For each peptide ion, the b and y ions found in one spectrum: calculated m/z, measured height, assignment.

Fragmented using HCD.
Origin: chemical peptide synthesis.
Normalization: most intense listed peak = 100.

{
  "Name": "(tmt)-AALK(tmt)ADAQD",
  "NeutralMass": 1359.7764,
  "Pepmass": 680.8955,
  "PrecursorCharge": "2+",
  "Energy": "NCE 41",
  "peak_mz": [262.103, 301.207, 372.244, 421.797, 457.315, 485.328, 514.829, 550.347, 614.377, 876.462, 989.547, 1028.651, 1060.584],
  "h": [2, 21, 25, 13, 10, 18, 100, 11, 10, 8, 4, 4, 8],
  "label": ["y2", "b1", "b2", "b4^2+", "b5^2+", "b3", "b6^2+", "b7^2+", "b8^2+", "y6", "y7", "b6", "y8"]
}

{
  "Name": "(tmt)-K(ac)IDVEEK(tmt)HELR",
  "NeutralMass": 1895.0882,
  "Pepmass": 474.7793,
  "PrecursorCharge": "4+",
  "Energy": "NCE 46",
  "peak_mz": [175.119, 200.642, 277.656, 288.203, 314.697, 400.276, 417.246, 456.285, 513.360, 520.806, 554.305, 585.327, 628.387, 634.862, 692.375, 727.455, 856.498],
  "h": [34, 11, 7, 43, 3, 100, 14, 8, 20, 7, 10, 8, 54, 3, 1, 3, 2],
  "label": ["y1", "b1^2+", "y4^2+", "y2", "b3^2+", "b1", "y3", "y5^2+", "b2", "y6^2+", "y4", "y7^2+", "b3", "y8^2+", "y9^2+", "b4", "b5"]
}

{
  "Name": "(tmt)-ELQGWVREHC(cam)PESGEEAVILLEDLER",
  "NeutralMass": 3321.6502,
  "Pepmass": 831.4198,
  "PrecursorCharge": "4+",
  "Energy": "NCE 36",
  "peak_mz": [175.119, 304.162, 359.213, 417.246, 472.297, 508.924, 532.273, 549.817, 550.322, 584.289, 600.355, 613.300, 614.338, 632.307, 657.377, 661.315, 675.321, 682.867, 718.336, 742.015, 742.351, 762.883, 774.399, 775.037, 843.456, 875.930, 887.483, 919.446, 942.525, 947.957, 1000.567, 1012.478, 1077.000, 1099.636, 1112.518, 1113.023, 1162.052, 1170.673, 1218.594, 1227.668, 1299.715, 1364.727, 1485.780, 1524.758, 1572.812],
  "h": [19, 3, 4, 24, 2, 6, 19, 3, 2, 17, 5, 10, 6, 10, 3, 45, 51, 34, 100, 97, 90, 50, 79, 10, 3, 25, 87, 7, 2, 11, 71, 24, 37, 20, 56, 64, 30, 11, 5, 2, 5, 2, 2, 2, 2],
  "label": ["y1", "y2", "b1", "y3", "b2", "b10^3+", "y4", "b7^2+", "y9^2+", "b12^3+", "b3", "b13^3+", "b8^2+", "b14^3+", "b4", "y5", "b15^3+", "b9^2+", "b16^3+", "b17^3+", "y19^3+", "b10^2+", "y6", "b18^3+", "b5", "b12^2+", "y7", "b13^2+", "b6", "b14^2+", "y8", "b15^2+", "b16^2+", "y9", "b17^2+", "y19^2+", "b18^2+", "y10", "b19^2+", "b8", "y11", "b9", "y13", "b10", "y14"]
}

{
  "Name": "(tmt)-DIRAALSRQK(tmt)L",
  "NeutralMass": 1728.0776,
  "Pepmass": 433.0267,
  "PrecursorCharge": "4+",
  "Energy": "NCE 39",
  "peak_mz": [132.102, 307.695, 343.213, 345.197, 371.563, 378.732, 387.263, 414.249, 424.608, 430.779, 435.274, 458.281, 462.303, 478.790, 489.360, 522.840, 556.841, 558.359, 614.382, 617.418, 620.870],
  "h": [2, 6, 2, 100, 2, 5, 1, 1, 38, 8, 5, 8, 76, 4, 10, 10, 4, 25, 10, 4, 3],
  "label": ["y1", "b3^2+", "b4^2+", "b1", "b8^3+", "b5^2+", "y4^2+", "b9^3+", "y9^3+", "y5^2+", "b6^2+", "b2", "y10^3+", "b7^2+", "y2", "y7^2+", "b8^2+", "y8^2+", "b3", "y3", "b9^2+"]
}

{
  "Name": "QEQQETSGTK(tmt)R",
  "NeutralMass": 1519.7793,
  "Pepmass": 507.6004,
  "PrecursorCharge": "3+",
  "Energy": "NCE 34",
  "peak_mz": [175.119, 258.108, 345.727, 386.167, 389.243, 439.766, 504.288, 568.317, 632.346, 673.841, 696.868, 777.478],
  "h": [20, 22, 18, 5, 48, 100, 94, 94, 77, 5, 28, 4],
  "label": ["y1", "b2", "y4^2+", "b3", "y5^2+", "y6^2+", "y7^2+", "y8^2+", "y9^2+", "b10^2+", "y10^2+", "y5"]
}

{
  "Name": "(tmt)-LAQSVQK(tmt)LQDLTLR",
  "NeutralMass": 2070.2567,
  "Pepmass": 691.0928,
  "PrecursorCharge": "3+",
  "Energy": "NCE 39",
  "peak_mz": [175.119, 343.254, 414.291, 502.335, 542.350, 607.387, 608.385, 617.362, 629.382, 663.929, 672.414, 727.958, 728.450, 745.420, 765.464, 785.472, 829.494, 842.014, 856.509, 858.504, 865.012, 892.538, 949.080],
  "h": [50, 36, 21, 86, 14, 36, 7, 7, 21, 21, 14, 14, 21, 7, 7, 100, 14, 14, 14, 7, 36, 14, 14],
  "label": ["y1", "b1", "b2", "y4", "b3", "b7^2+", "y8^2+", "y5", "b4", "b8^2+", "y9^2+", "b9^2+", "b5", "y6", "y11^2+", "b10^2+", "y12^2+", "b11^2+", "b6", "y7", "y13^2+", "b12^2+", "b13^2+"]
}

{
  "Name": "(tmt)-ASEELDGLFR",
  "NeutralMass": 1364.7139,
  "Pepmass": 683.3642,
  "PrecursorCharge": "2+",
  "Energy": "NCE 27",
  "peak_mz": [175.119, 301.207, 322.187, 388.239, 492.293, 517.282, 607.320, 646.325, 720.404, 759.409, 849.446, 874.436, 931.457, 978.489, 1044.541, 1065.521, 1191.609],
  "h": [17, 9, 1, 4, 100, 9, 3, 13, 12, 4, 7, 90, 12, 3, 18, 10, 11],
  "label": ["y1", "b1", "y2", "b2", "y4", "b3", "y5", "b4", "y6", "b5", "y7", "b6", "b7", "y8", "b8", "y9", "b9"]
}

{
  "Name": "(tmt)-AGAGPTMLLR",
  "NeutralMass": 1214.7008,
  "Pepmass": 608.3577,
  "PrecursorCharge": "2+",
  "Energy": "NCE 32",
  "peak_mz": [175.119, 288.203, 301.207, 358.229, 429.266, 486.287, 633.375, 684.388, 730.428, 787.449, 815.428, 858.487, 915.508, 928.512, 1041.596],
  "h": [100, 7, 42, 10, 26, 23, 6, 40, 10, 39, 74, 11, 64, 63, 48],
  "label": ["y1", "y2", "b1", "b2", "b3", "b4", "y5", "b6", "y6", "y7", "b7", "y8", "y9", "b8", "b9"]
}

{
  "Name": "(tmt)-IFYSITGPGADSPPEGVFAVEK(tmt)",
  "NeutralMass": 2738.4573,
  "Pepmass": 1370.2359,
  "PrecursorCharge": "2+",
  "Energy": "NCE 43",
  "peak_mz": [343.254, 376.276, 490.323, 505.318, 604.387, 653.386, 675.424, 740.418, 822.492, 853.502, 921.561, 954.550, 978.582, 1011.571, 1204.677, 1301.730, 1351.710, 1388.762],
  "h": [100, 49, 81, 37, 26, 53, 20, 83, 25, 23, 4, 16, 10, 14, 11, 17, 7, 6],
  "label": ["b1", "y1", "b2", "y2", "y3", "b3", "y4", "b4", "y5", "b5", "y6", "b6", "y7", "b7", "y9", "y10", "b11", "y11"]
}

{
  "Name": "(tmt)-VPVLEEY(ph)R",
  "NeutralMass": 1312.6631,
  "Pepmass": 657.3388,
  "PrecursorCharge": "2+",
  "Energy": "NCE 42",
  "peak_mz": [175.119, 329.239, 418.149, 426.291, 525.360, 547.191, 638.444, 676.234, 767.486, 789.318, 888.386, 896.529, 985.439],
  "h": [40, 100, 55, 7, 22, 20, 11, 4, 8, 15, 7, 4, 68],
  "label": ["y1", "b1", "y2", "b2", "b3", "y3", "b4", "y4", "b5", "y5", "y6", "b6", "y7"]
}

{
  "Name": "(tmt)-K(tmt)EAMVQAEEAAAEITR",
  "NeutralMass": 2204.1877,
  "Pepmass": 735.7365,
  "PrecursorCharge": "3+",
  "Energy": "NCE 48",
  "peak_mz": [175.119, 276.167, 294.218, 358.739, 389.251, 394.258, 459.778, 509.312, 573.341, 587.428, 589.330, 608.860, 660.367, 673.381, 716.471, 731.405, 737.902, 787.508, 860.447, 918.548, 989.490, 1017.617, 1060.527, 1188.585, 1287.654],
  "h": [58, 11, 10, 100, 21, 90, 63, 27, 40, 12, 7, 16, 9, 13, 16, 19, 10, 19, 12, 15, 4, 6, 7, 2, 3],
  "label": ["y1", "y2", "b1^2+", "b2^2+", "y3", "b3^2+", "b4^2+", "b5^2+", "b6^2+", "b1", "y5", "b7^2+", "y6", "b8^2+", "b2", "y7", "b9^2+", "b3", "y8", "b4", "y9", "b5", "y10", "y11", "y12"]
}